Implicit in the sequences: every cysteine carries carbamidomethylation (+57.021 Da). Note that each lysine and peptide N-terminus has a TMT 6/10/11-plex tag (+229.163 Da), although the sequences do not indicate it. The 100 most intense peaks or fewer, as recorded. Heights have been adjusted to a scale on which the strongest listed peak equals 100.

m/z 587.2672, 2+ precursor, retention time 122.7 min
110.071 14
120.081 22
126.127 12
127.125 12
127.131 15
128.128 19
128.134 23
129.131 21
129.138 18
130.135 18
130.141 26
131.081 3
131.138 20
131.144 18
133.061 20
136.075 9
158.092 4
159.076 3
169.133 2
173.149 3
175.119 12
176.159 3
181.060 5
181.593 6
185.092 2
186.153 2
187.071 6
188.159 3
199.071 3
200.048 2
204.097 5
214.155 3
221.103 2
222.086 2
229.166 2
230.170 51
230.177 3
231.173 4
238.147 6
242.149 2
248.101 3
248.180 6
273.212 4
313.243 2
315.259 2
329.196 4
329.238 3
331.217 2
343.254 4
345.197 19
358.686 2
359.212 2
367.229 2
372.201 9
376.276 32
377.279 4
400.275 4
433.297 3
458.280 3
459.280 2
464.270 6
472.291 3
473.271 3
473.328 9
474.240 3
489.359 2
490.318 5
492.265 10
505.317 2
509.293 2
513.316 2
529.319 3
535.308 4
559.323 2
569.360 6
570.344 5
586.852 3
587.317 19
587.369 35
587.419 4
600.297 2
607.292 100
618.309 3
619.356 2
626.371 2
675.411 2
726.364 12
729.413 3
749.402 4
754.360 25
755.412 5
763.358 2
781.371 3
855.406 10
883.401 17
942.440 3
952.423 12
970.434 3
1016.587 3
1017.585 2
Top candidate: DFDFESAN
P(correct): 99%
Could also be: -
Theoretical neutral mass: 1172.5189 Da; Error: +0.8 ppm; Matched intensity: 62%; Cleavages seen: 7 of 7
Identified fragments:
133.061 y1
204.097 y2
345.197 b1
492.265 b2
607.292 b3
754.360 b4
883.401 b5
970.434 b6
187.071 y2-17
952.423 b6-18
464.270 a2
726.364 a4
855.406 a5
942.440 a6
131.081 internal-SA-28
159.076 internal-SA
120.081 Imm-F
230.170 cleaved tag
126.127 reporter ion
127.125 reporter ion
127.131 reporter ion
128.128 reporter ion
128.134 reporter ion
129.131 reporter ion
129.138 reporter ion
130.135 reporter ion
130.141 reporter ion
131.138 reporter ion
131.144 reporter ion
231.173 cleaved tag+i

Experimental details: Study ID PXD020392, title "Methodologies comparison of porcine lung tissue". The sample derives from Sus scrofa domesticus. Lung proteins extracted by boiling in SDS/NP-40 lysis buffer, BCA and in-gel quantitation, TMT 11-plex labelling, peptide fractionation, Orbitrap LC-MS with MS2, SPS-MS3 or RTS-MS3 acquisition. Conditions of this sample: material: lung tissue; tmt mix: control and hydrogen sulfide inhalation lung samples; fraction: fraction 4. Digestion of the proteins employed trypsin. The fragmentation method was HCD, and the measurements were made on Orbitrap Fusion Lumos.